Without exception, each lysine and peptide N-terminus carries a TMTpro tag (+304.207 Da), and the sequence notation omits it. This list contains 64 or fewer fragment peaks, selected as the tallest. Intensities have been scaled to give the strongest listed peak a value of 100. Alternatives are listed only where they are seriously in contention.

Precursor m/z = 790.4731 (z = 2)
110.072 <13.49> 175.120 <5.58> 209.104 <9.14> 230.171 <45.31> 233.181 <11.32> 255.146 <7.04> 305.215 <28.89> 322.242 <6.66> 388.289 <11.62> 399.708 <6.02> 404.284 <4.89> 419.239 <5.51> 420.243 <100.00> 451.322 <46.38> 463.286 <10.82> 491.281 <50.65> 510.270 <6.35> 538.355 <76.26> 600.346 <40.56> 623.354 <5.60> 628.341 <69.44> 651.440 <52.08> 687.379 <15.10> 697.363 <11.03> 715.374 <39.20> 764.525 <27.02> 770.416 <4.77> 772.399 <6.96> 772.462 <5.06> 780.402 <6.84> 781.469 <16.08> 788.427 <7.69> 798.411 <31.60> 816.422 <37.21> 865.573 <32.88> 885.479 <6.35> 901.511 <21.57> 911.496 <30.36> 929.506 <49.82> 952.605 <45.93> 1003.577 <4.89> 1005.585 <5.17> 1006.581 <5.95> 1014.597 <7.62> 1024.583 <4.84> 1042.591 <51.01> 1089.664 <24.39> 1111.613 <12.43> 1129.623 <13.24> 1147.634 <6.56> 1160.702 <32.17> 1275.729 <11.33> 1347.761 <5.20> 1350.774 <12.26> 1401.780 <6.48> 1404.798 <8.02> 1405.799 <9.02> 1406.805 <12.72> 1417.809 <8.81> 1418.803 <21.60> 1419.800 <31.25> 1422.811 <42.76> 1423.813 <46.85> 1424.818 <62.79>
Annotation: 451.32 y1 +K; 538.36 y2 +S; 651.44 y3 +L; 764.53 y4 +L; 865.57 y5 +T; 952.61 y6 +S; 1089.66 y7 +H; 1160.70 y8 +A; 420.24 b1 +D; 491.28 b2 +A; 628.34 b3 +H; 715.37 b4 +S; 816.42 b5 +T; 929.51 b6 +L; 1042.59 b7 +L; 1129.62 b8 +S; 697.36 b4-H2O; 798.41 b5-H2O; 399.71 b5-H2O^2; 911.50 b6-H2O; 1024.58 b7-H2O; 1111.61 b8-H2O; 463.29 a2; 600.35 a3; 687.38 a4; 788.43 a5; 901.51 a6; 1014.60 a7; 781.47 precursor-H2O^2; 209.10 int AH; 110.07 H immonium; 305.22 intact tag
Rank 1: DAHSTLLSK
Reliability: very strong
PTMs: only the fixed ones; Chemical formula: C57[13C]14H120N14[15N]4O21; Precursor error: +5.7 ppm; Intensity explained: 70%; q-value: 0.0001; From protein: Protein NipSnap homolog 1 (Nipsnap1, O55125); Precursor neutral mass: 1578.932 Da

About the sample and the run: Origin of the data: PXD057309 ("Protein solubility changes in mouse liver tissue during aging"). Source organism: Mus musculus. Conditions of this sample: run type: fraction series; material: liver; fraction: 48. Enzyme: trypsin. Instrument: Orbitrap Exploris 480; fragmentation: HCD.